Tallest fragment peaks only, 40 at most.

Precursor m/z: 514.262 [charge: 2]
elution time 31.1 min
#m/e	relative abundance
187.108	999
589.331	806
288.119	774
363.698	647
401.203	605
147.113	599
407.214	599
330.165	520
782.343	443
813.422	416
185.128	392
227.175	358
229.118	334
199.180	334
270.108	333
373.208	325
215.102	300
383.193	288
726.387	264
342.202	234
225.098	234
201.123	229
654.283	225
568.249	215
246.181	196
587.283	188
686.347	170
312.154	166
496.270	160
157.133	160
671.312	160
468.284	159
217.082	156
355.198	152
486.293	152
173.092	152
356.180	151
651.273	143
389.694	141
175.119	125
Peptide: DVSHGSAQVK, 0.99
Mods: none
Explained peaks: 147.113 is y1, 187.108 is a2, 215.102 is b2, 225.098 is SH internal, 246.181 is y2, 363.698 is y7 2+, 407.214 is y8 2+, 589.331 is y6, 654.283 is b7, 726.387 is y7, 782.343 is b8, 813.422 is y8

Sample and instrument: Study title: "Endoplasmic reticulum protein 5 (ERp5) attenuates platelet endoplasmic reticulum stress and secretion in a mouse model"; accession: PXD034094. Organism: Mus musculus. Conditions of this sample: genotype: wild type; material: platelet releasate; treatment: thrombin 0.5 U/ml; time: 5 min; sex: male. Protease: trypsin. Measured on Q Exactive HF (HCD).